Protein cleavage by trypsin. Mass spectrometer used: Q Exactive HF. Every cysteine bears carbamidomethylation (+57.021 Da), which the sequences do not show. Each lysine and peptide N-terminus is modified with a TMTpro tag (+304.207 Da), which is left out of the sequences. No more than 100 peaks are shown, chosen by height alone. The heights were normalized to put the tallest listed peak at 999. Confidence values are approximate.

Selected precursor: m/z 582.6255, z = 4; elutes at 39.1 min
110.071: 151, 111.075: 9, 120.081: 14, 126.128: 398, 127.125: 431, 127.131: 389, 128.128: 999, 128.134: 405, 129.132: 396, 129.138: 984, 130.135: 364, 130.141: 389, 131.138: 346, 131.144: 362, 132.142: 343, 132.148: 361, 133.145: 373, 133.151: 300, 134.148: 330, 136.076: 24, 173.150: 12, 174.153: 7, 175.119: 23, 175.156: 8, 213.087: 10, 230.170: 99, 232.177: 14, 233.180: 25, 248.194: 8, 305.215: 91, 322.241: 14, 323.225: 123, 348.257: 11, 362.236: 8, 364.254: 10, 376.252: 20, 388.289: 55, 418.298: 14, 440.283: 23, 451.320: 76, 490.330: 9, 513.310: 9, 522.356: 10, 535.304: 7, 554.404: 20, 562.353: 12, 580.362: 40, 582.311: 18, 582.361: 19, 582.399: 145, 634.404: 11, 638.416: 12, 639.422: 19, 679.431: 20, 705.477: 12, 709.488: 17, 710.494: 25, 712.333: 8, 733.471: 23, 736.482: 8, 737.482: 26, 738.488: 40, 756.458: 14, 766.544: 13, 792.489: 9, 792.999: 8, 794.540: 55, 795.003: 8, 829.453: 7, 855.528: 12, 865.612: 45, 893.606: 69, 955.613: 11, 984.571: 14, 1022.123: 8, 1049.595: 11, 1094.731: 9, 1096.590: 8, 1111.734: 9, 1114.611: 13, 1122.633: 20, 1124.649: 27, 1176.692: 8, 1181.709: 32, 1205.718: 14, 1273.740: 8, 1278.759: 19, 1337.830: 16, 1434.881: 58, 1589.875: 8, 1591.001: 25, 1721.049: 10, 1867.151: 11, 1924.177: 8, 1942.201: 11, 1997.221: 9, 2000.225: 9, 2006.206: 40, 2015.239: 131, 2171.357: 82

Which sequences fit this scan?
1. GKVPPEKVEK [0.99]

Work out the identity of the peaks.
126.13 → reporter ion
127.13 → reporter ion
127.13 → reporter ion
128.13 → reporter ion
128.13 → reporter ion
129.13 → reporter ion
129.14 → reporter ion
130.14 → reporter ion
130.14 → reporter ion
131.14 → reporter ion
131.14 → reporter ion
132.14 → reporter ion
132.15 → reporter ion
133.15 → reporter ion
133.15 → reporter ion
134.15 → reporter ion
305.22 → whole tag
362.24 → b1
451.32 → y1
562.35 → y2-H2O
580.36 → y2
679.43 → y3
766.54 → a2
794.54 → b2
865.61 → a3
893.61 → b3
1111.73 → y4
1337.83 → y6
1434.88 → y7

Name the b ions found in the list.
b1, b2 and b3.